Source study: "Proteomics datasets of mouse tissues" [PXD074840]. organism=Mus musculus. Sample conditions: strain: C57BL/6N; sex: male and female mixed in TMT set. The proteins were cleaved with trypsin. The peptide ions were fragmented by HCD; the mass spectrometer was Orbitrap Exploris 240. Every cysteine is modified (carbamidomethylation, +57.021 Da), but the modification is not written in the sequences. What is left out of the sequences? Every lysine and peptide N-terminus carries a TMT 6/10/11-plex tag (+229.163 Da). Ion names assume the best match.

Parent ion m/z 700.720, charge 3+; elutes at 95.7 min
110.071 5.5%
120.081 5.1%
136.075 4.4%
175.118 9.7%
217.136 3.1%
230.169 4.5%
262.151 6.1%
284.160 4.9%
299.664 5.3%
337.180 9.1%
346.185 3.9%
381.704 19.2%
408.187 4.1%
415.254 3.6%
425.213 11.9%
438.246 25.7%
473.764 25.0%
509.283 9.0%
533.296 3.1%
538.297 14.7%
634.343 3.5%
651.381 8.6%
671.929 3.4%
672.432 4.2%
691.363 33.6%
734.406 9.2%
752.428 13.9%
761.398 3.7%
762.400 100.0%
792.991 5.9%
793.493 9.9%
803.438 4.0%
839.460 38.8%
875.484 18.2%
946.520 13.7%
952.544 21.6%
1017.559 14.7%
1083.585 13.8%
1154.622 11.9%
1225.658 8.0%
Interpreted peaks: 175.118 (y1); 262.151 (y2); 425.213 (y3); 538.297 (y4); 651.381 (y5); 752.428 (y6); 839.460 (y7); 952.544 (y8); 1083.585 (y9); 1154.622 (y10); 1225.658 (y11); 533.296 (b3); 634.343 (b4); 691.363 (b5); 762.400 (b6); 875.484 (b7); 946.520 (b8); 1017.559 (b9); 408.187 (y3-NH3); 734.406 (a6); 415.254 (int LSTI); 136.075 (imm. Y); 230.169 (whole tag)
Likeliest peptide: AMTTGAIAAMLSTILYSR (99%)
Modified residues: only the fixed ones
Formula: C89[13C]4H159N22[15N]O27S2
Matched intensity: 72%
Backbone bonds with an ion: 15 of 17
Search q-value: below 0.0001
Protein's organism: Mus musculus
Measured neutral mass: 2099.138 Da